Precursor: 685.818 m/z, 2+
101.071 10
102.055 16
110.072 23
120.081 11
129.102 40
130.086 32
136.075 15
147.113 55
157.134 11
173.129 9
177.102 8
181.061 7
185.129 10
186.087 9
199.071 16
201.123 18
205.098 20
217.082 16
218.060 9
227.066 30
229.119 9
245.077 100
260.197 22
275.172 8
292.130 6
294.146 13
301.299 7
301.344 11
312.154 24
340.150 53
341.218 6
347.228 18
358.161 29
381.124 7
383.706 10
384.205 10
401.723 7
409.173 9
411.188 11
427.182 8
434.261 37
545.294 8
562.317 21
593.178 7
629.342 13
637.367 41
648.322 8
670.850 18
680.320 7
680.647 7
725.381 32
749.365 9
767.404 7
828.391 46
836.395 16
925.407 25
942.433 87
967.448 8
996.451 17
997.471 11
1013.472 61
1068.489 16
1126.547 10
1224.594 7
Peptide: EDLANCYQSSLK, probability 99%
Mods: none | Share of listed intensity explained: 70% | Cleavages seen: 10 of 11 | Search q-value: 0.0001 | From protein: ADP-ribose glycohydrolase MACROD2 (Macrod2, Q3UYG8) | Precursor neutral mass: 1369.621 Da | Order not fixed by the main ion series: E1-D2
Assignments:
ion	m/z
b2	245.077
y8	942.433
y9	1013.472
y1	147.113
b3-H2O	340.150
y7	828.391
y1-H2O	129.102
y4	434.261
y6	725.381
y1-NH3	130.086
b2-H2O	227.066
b3	358.161
y8-NH3	925.407
y2	260.197
y5	562.317
int SL	201.123
y3	347.228
y9-NH3	996.451
a1	102.055
a2	217.082
imm(Y)	136.075
int LA-CO	157.134
b4-H2O	411.188
y10	1126.547
imm(Q)	101.071
int LA	185.129
int SL-CO	173.129
int DL	229.119
int AN	186.087
int NC	218.060
y5-NH3	545.294
int NCY	381.124
int YQ	292.130

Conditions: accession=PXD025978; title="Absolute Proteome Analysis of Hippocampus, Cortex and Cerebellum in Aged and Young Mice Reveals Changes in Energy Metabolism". Sample organism: Mus musculus. The sample: strain: C57BL/10J; extract: SDS lysate, MED FASP LysC and trypsin digest. Protease: trypsin. Fragmentation was carried out by HCD, with Q Exactive HF as the instrument.